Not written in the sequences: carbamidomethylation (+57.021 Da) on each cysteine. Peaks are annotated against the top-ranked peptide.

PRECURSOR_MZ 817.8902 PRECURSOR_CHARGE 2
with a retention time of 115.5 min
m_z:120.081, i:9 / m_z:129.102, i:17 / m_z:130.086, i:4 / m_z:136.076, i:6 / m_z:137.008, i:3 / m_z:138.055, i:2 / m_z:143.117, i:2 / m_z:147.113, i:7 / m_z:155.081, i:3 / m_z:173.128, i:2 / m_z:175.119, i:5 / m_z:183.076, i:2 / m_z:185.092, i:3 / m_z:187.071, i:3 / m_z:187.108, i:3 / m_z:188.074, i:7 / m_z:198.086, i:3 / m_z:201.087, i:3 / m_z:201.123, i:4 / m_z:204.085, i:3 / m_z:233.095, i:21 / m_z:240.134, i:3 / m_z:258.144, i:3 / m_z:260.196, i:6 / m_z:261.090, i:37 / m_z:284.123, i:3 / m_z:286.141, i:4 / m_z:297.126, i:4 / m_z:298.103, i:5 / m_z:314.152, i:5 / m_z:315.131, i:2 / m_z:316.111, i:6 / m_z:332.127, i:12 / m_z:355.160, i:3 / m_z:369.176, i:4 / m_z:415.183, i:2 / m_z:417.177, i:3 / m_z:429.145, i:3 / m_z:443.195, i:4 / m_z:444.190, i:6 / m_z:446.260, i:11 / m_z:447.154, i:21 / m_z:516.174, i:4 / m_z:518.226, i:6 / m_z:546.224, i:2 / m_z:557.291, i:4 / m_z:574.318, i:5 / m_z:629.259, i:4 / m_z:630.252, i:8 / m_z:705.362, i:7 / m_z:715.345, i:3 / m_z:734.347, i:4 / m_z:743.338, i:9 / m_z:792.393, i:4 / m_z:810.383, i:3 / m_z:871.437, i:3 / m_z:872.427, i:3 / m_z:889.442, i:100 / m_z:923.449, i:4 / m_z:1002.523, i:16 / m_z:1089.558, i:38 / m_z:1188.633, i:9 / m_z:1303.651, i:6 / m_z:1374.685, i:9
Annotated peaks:
mz,ion
129.102,y1-H2O
130.086,y1-NH3
147.113,y1
173.128,internal-SL-CO
183.076,internal-EA-H2O
185.092,internal-PS
187.071,internal-AD
187.108,internal-VS
201.087,internal-EA
201.123,internal-SL
233.095,a2
260.196,y2
261.090,b2
286.141,internal-ADV
298.103,internal-EAD-H2O
315.131,internal-QGE
316.111,internal-EAD
332.127,b3
415.183,internal-EADV
429.145,b4-H2O
444.190,internal-PSMQ
446.260,y4
447.154,b4
518.226,a5
546.224,b5
557.291,y5-NH3
574.318,y5
630.252,internal-PSMQGE
705.362,y6
792.393,y7
871.437,y8-H2O
889.442,y8
1002.523,y9
1089.558,y10
1188.633,y11
1303.651,y12
1374.685,y13
Match: MEADVSLPSMQGELK (prob. 0.99)
Mods: none
Error: -2.0 ppm
From protein: AHNAK nucleoprotein 2 (AHNAK2, A0A5F7ZVU6)
Organism: Macaca mulatta
Neutral mass: 1633.766 Da

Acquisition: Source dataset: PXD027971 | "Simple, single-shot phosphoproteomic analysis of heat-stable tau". The study's record names Macaca mulatta and Rattus norvegicus. The sample: material: dorsolateral prefrontal cortex; time: 28.6 years of age; age group: aged; extract: heat-stable fraction, total lysate (unenriched). The sample was digested using trypsin. Instrument used: Q Exactive.